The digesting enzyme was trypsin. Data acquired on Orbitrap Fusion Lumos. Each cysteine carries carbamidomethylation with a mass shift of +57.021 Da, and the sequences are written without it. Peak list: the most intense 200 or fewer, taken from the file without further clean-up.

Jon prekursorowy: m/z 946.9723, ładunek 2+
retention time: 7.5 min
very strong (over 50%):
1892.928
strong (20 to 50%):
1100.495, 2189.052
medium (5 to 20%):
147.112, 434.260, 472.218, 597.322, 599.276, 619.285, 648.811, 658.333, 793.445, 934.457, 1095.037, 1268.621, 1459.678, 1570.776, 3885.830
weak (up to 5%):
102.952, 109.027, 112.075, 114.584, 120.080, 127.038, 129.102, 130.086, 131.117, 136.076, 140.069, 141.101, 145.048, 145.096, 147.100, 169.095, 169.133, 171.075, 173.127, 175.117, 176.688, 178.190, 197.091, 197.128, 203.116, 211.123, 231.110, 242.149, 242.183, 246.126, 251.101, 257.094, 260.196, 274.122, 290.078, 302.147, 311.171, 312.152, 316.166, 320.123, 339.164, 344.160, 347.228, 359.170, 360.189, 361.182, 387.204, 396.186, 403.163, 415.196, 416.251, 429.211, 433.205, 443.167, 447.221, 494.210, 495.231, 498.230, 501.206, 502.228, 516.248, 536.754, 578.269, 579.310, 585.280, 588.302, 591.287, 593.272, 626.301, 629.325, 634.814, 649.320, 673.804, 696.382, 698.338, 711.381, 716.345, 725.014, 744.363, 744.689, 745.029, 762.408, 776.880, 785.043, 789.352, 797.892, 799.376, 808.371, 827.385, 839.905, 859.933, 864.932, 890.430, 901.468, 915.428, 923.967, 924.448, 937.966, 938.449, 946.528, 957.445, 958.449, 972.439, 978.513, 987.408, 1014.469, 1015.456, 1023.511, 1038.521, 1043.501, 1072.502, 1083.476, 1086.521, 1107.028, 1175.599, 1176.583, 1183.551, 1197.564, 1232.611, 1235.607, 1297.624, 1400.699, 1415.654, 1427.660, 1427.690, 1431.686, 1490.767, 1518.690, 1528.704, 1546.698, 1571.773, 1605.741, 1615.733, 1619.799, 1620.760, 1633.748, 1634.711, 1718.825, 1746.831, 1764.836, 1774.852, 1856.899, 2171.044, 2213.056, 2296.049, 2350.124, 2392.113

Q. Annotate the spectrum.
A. 147.112: y1, 260.196: y2, 347.228: y3, 434.260: y4, 597.322: y5, 793.445: y7, 978.513: y9, 1235.607: y11, 1490.767: y13, 1619.799: y14, 890.430: y15++, 274.122: b2, 403.163: b3, 502.228: b4, 658.333: b5, 972.439: b8, 1100.495: b9, 599.276: b10++, 648.811: b11++, 1459.678: b12, 1546.698: b13, 1633.748: b14, 1746.831: b15, 129.102: y1-H2O, 130.086: y1-NH3, 416.251: y4-H2O, 579.310: y5-H2O, 1083.476: b9-NH3, 1528.704: b13-H2O, 1615.733: b14-H2O, 808.371: b14-H2O++, 246.126: a2, 1072.502: a9, 1431.686: a12, 1605.741: a14, 1718.825: a15, 937.966: p-H2O++, 938.449: p-NH3++, 1892.928: p, 360.189: internal PVY, 443.167: internal PCGQ, 447.221: internal PVYS, 136.076: Imm-Y

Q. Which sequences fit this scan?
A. ICEVRPCGQPVYSSLK
Certainty: very strong

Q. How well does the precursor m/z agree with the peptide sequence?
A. The error is +0.8 ppm relative to the theoretical m/z of 946.9715.

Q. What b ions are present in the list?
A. b2, b3, b4, b5, b8, b9, b10, b11, b12, b13, b14 and b15.